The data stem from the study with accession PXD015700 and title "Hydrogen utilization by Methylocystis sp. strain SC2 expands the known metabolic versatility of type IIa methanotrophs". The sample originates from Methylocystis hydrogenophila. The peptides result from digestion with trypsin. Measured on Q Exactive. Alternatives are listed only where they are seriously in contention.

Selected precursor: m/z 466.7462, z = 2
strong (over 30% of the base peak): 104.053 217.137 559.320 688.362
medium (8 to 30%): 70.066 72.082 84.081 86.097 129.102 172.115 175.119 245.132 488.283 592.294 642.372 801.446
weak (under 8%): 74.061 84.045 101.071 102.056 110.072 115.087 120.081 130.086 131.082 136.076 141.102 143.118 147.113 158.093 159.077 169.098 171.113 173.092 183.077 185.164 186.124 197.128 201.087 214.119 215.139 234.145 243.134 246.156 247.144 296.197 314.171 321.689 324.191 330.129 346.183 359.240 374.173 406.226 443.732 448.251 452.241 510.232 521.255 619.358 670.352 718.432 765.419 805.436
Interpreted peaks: imm E-H2O (84.045) | imm L/I (86.097) | imm E (102.056) | imm M (104.053) | y1-NH3 (158.093) | int. EA-CO (173.092) | y1 (175.119) | int. EA-H2O (183.077) | int. EA (201.087) | int. LE-CO (215.139) | a2 (217.137) | int. LE (243.134) | b2 (245.132) | y2 (246.156) | int. LEA (314.171) | int. EAE (330.129) | a3 (346.183) | y3 (359.240) | b3 (374.173) | y4 (488.283) | y5 (559.320) | y6-H2O (670.352) | y6 (688.362) | y7 (801.446)
Likeliest peptide: MLEAEIAR
Chance of being right: 99%
PTMs: none | Intensity explained: 64% | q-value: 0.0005 | Neutral mass: 931.478 Da